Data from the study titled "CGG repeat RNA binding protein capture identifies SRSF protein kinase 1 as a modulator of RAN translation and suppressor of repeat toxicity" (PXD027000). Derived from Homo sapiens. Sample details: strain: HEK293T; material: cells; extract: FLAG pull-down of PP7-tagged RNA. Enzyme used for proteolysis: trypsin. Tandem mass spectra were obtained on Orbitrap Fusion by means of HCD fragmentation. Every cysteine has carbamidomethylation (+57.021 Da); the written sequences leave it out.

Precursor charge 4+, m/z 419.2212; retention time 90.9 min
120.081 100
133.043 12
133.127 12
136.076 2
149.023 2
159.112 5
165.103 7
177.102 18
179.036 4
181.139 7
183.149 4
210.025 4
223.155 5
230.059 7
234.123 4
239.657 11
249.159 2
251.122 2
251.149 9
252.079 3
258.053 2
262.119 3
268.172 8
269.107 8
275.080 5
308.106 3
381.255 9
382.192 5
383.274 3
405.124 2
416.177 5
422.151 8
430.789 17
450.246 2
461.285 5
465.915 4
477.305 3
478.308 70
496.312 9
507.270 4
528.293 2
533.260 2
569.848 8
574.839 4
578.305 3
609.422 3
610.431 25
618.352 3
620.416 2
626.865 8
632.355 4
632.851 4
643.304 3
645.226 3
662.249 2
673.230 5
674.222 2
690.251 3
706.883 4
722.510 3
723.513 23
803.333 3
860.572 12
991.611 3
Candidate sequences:
1. GGFCNFMHLK[+4.0251]PISR[+6.0201] | very strong, 99%
Mods: a SILAC label on K10 and a heavy SILAC label on R14; Theoretical neutral mass: 1672.8575 Da; Precursor mass error: -1.1 ppm; Intensity explained: 74%; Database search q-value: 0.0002; Protein match: Splicing factor U2AF 35 kDa subunit (U2AF1, Q01081); Location: 166-179; Order taken from the database: G1-F3
Annotation: 120.081: imm F; 133.043: imm C(cam); 181.139: y1; 223.155: internal HL-CO; 234.123: a3; 239.657: y4^2+; 251.149: internal HL; 262.119: b3; 268.172: y2; 269.107: internal MH; 275.080: internal CN; 308.106: internal FC; 381.255: y3; 382.192: internal MHL; 383.274: internal HLK[+4.0251]; 416.177: internal FMH; 422.151: b4; 430.789: y7^2+; 461.285: y4-NH3; 478.308: y4; 496.312: y8^2+; 569.848: y9^2+; 610.431: y5; 618.352: y10-NH3^2+; 626.865: y10^2+; 706.883: y11^2+; 723.513: y6; 860.572: y7; 991.611: y8